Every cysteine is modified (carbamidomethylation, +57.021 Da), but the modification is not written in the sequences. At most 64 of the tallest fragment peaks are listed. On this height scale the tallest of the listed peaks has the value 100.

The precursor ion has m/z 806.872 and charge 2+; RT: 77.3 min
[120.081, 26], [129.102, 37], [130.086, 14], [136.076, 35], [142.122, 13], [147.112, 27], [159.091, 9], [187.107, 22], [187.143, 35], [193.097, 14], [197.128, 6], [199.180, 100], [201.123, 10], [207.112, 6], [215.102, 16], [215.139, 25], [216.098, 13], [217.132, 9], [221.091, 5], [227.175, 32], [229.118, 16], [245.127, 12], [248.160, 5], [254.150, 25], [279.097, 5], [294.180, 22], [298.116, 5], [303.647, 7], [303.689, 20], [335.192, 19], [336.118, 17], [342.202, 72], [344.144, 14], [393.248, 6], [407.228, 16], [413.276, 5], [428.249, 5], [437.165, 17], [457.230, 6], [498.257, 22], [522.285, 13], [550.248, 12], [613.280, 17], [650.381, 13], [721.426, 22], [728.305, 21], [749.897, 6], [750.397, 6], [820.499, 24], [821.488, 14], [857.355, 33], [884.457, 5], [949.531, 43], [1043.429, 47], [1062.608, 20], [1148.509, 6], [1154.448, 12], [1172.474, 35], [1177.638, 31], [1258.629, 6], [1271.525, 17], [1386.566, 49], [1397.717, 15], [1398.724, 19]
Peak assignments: 147.112 = y(1), 248.160 = y(2), 335.192 = y(3), 498.257 = y(4), 613.280 = y(5), 728.305 = y(6), 857.355 = y(7), 1043.429 = y(8), 1172.474 = y(9), 1386.566 = y(11), 227.175 = b(2), 342.202 = b(3), 129.102 = y(1)-H2O, 130.086 = y(1)-NH3, 199.180 = a(2), 187.107 = int DV-CO, 201.123 = int ID-CO, 215.102 = int DV, 229.118 = int ID, 279.097 = int DY, 344.144 = int DVE, 457.230 = int IDVE, 136.076 = imm Y, 159.091 = imm W
Top candidate: LIDVEWEDDYSTK
ID confidence: 99%
PTMs: none | Intensity explained: 53% | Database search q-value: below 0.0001 | Species: Streptococcus mutans | Measured neutral mass: 1611.729 Da
Likely co-fragmented peptide: LTGYDIEVAKEVFK, charge 2, m/z 806.44; its peaks: 215.139 = b(2), 294.180 = y(2), 393.248 = y(3), 550.248 = b(5), 721.426 = y(6), 949.531 = y(8), 1177.638 = y(10)

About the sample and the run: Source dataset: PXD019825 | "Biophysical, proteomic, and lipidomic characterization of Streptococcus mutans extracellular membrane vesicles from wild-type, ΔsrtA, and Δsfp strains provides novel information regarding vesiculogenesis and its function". The sample was prepared from Streptococcus mutans serotype C. Sample conditions: material: cytoplasmic membrane; medium: Terleckyj defined medium; genotype: wild type. Proteins were cut into peptides with trypsin. Instrument of acquisition: Q Exactive HF.